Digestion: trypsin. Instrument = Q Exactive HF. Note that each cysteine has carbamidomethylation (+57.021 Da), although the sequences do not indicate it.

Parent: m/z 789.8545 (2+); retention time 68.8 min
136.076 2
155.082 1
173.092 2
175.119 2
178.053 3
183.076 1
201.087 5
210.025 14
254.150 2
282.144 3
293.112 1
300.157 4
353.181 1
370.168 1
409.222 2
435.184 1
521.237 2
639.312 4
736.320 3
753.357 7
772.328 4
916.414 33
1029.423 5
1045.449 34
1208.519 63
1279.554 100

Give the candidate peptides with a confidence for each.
{"EAVAYEYNTEFSR": 0.99}

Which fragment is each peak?
1279.554 y10 | 1208.519 y9 | 1045.449 y8 | 916.414 y7 | 753.357 y6 | 201.087 b2 | 300.157 b3 | 639.312 y5 | 282.144 b3-H2O | 736.320 y6-NH3 | 409.222 y3 | 175.119 y1 | 136.076 immonium Y | 173.092 a2 | 521.237 y4-NH3 | 183.076 b2-H2O | 353.181 b4-H2O | 293.112 int YE

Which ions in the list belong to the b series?
b2 and b3.